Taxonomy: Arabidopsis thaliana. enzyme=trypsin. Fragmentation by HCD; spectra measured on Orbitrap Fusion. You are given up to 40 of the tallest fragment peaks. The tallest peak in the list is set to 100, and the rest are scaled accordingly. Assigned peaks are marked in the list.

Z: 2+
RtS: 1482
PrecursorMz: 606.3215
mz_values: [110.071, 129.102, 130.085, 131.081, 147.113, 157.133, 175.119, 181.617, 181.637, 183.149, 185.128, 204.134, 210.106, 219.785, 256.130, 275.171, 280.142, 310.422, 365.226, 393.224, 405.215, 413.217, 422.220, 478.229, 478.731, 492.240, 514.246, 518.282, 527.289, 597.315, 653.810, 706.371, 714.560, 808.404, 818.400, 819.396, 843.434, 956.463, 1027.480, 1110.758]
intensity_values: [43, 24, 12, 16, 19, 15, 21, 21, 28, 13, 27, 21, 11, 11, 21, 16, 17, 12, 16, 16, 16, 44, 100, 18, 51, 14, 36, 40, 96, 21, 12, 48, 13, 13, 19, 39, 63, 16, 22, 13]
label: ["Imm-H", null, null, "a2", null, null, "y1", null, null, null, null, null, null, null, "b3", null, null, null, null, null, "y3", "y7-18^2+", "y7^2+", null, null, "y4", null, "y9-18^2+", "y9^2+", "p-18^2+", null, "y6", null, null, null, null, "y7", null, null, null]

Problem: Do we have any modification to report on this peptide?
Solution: No, none.

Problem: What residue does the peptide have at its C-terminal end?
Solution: Arginine [R].

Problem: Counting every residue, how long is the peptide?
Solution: It contains 11 residues.

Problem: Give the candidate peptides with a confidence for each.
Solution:
  SAPIHTISTER | near certain

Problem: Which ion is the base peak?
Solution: The peak at m/z 422.220 is y7^2+: the last 7 residues (HTISTER), charge 2+.

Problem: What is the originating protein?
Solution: ATP-dependent zinc metalloprotease FTSH 4, mitochondrial (FTSH4, O80983), residues 163 to 173; it is shared, with other genes numbering 2.

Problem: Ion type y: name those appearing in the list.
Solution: y1, y3, y4, y6, y7 and y9.

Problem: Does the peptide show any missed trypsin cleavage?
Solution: The peptide contains none.